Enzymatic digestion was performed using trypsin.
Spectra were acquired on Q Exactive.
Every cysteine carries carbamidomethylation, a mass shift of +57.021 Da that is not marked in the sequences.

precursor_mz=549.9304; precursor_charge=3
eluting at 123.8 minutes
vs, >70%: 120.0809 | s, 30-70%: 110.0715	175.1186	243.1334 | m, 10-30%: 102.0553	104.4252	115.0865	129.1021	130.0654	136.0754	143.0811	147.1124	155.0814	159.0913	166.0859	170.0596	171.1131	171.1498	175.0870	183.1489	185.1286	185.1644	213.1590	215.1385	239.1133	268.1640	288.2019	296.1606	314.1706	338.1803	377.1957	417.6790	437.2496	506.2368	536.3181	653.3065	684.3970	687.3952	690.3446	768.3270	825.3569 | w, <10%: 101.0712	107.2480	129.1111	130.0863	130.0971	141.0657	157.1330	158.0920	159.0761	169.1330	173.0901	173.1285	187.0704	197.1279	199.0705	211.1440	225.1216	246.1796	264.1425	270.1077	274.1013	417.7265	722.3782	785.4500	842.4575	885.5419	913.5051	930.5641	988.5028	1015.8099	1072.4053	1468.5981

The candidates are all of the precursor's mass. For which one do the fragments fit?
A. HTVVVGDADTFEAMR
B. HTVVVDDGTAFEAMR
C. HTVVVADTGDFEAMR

The peptide is HTVVVADTGDFEAMR (C). Per candidate, the matched b and y ions number 8 for A, 8 for B and 11 for C.

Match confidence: very high
Peak labels: y1 175.1186 | y3 377.1957 | y4 506.2368 | y5 653.3065 | y6 768.3270 | y7 825.3569 | b2 239.1133 | b3 338.1803 | b4 437.2496 | b5 536.3181 | b7 722.3782 | y1-NH3 158.0920 | int. DTG 274.1013 | imm(E) 102.0553 | imm(H) 110.0715 | imm(F) 120.0809